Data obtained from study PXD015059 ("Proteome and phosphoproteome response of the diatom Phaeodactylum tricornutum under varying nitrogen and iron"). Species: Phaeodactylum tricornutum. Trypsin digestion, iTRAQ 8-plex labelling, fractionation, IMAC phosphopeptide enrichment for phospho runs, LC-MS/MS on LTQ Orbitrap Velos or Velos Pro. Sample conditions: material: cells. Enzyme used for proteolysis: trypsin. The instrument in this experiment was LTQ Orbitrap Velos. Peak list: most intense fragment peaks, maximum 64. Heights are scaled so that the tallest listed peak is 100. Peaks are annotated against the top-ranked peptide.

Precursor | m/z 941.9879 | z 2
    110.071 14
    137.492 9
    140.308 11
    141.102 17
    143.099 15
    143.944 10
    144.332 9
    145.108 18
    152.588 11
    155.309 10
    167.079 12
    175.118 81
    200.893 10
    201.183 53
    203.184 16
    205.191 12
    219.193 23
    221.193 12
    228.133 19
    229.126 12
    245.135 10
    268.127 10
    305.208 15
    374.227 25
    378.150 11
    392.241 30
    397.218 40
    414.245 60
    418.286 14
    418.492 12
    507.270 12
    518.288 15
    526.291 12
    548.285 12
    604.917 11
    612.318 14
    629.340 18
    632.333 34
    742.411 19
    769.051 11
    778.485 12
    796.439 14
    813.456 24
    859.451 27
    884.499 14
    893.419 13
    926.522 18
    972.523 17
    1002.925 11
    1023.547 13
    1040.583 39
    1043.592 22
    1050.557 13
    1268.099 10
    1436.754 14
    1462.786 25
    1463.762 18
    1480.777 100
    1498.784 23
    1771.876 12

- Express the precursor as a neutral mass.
  1881.961 Da, which is the difference m/z − 1.00728 multiplied by 2.

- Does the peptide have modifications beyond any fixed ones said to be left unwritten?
  Yes, the following: an iTRAQ 8-plex tag on the N-terminus and phosphorylation on S3.

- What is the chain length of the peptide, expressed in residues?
  The peptide has 15 residues.

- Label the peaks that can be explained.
  175.118 = y1, 229.126 = y2-NH3, 392.241 = b1, 397.218 = y4-NH3, 414.245 = y4, 518.288 = b3-H3PO4, 612.318 = y6-NH3, 629.340 = y6, 632.333 = b4-H3PO4, 742.411 = y7, 796.439 = y8-NH3, 813.456 = y8, 859.451 = b6-H3PO4, 972.523 = b7-H3PO4, 1023.547 = y10-NH3, 1040.583 = y10, 1043.592 = b8-H3PO4

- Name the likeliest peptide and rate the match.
  1. [iTRAQ8plex]-SGS[Phospho]NINLAINTPAAR: 0.85
2. [iTRAQ8plex]-S[Phospho]GSNINLAINTPAAR: 0.10

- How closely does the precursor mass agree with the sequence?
  -0.2 ppm, based on a calculated m/z of 941.9881.

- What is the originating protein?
  Phosphoribosyltransferase domain-containing protein (PHATRDRAFT_46613, B7G1V4), residues 212 to 226.

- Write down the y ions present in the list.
  y1, y4, y6, y7, y8 and y10.